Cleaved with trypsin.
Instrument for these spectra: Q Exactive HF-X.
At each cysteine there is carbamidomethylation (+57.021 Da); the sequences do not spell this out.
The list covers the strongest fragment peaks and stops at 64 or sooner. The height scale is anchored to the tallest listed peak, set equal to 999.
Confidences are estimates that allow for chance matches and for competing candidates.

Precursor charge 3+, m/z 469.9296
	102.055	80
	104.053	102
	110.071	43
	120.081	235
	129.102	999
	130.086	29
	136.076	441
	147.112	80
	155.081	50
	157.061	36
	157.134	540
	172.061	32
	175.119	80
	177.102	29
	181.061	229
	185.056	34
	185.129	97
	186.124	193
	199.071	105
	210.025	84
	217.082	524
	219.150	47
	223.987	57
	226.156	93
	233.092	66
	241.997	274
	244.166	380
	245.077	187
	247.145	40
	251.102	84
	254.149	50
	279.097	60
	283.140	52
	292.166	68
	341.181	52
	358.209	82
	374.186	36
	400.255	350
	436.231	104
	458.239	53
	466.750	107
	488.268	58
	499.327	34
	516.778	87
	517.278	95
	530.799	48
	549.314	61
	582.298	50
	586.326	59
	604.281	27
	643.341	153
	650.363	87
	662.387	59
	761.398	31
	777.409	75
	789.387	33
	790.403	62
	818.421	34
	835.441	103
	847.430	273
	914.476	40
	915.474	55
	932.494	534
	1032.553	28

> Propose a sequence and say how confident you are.
AIYKPGQTINFR [confident, 99%]

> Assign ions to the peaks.
Imm-F	120.081
Imm-Y	136.076
a2	157.134
y1	175.119
b2	185.129
internal-PGQ	283.140
y3	436.231
y8-NH3++	458.239
y8++	466.750
y9++	530.799
y4	549.314
y5	650.363
y6-NH3	761.398
y7-NH3	818.421
y7	835.441
y8-NH3	915.474
y8	932.494

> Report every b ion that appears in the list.
b2.